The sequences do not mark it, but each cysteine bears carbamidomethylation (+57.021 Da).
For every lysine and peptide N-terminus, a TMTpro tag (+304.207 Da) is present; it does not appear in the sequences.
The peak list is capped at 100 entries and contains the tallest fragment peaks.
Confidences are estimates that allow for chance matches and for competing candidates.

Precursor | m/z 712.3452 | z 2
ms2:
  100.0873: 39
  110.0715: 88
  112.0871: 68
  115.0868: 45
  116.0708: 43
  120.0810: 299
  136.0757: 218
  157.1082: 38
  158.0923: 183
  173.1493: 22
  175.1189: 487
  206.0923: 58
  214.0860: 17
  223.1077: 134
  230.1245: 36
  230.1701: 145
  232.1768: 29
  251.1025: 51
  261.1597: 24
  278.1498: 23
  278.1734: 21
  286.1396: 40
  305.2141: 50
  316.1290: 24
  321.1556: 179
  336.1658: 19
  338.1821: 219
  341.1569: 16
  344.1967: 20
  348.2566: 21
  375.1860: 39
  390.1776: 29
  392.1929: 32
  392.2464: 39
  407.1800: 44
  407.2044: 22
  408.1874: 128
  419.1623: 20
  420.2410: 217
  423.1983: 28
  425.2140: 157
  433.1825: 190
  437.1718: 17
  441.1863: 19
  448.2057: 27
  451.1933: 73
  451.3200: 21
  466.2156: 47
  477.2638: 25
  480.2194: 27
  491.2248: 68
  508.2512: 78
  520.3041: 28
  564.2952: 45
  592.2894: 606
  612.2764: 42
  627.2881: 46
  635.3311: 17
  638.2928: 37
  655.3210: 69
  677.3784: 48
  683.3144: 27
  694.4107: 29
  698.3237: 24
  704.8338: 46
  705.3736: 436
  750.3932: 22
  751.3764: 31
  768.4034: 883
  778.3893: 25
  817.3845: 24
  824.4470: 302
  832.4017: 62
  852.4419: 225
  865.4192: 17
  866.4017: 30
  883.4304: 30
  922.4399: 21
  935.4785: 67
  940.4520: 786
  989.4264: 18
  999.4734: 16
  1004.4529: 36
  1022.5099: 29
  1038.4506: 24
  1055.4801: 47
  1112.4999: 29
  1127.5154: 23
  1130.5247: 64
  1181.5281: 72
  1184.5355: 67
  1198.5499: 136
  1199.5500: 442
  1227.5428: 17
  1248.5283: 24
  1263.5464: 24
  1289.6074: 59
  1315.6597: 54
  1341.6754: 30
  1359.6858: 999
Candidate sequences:
1) DGDLFM[+15.9949]SYR, probability 99%
Elemental formula: C56[13C]7H95N13[15N]2O20S; Calculated monoisotopic mass: 1422.6774 Da; Bond coverage: 8 of 8; Organism: Homo sapiens; Precursor neutral mass: 1422.676 Da
Fragment ions: 112.0871 R-NH3 immonium, 120.0810 F immonium, 136.0757 Y immonium, 157.1082 y1-H2O, 158.0923 y1-NH3, 175.1189 y1, 286.1396 int(GDL), 305.2141 tag ion, 321.1556 y2-NH3, 338.1821 y2, 392.2464 a1, 407.2044 y3-H2O, 408.1874 y3-NH3, 420.2410 b1, 425.2140 y3, 477.2638 b2, 508.2512 y4-CH4SO, 564.2952 a3, 592.2894 b3, 655.3210 y5-CH4SO, 677.3784 a4, 705.3736 b4, 768.4034 y6-CH4SO, 824.4470 a5, 832.4017 y6, 852.4419 b5, 883.4304 y7-CH4SO, 935.4785 b6-CH4SO, 940.4520 y8-CH4SO, 999.4734 b6, 1004.4529 y8, 1022.5099 b7-CH4SO

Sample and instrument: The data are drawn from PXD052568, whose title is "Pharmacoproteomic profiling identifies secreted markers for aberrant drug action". Species: Homo sapiens. The enzyme used for digestion was trypsin.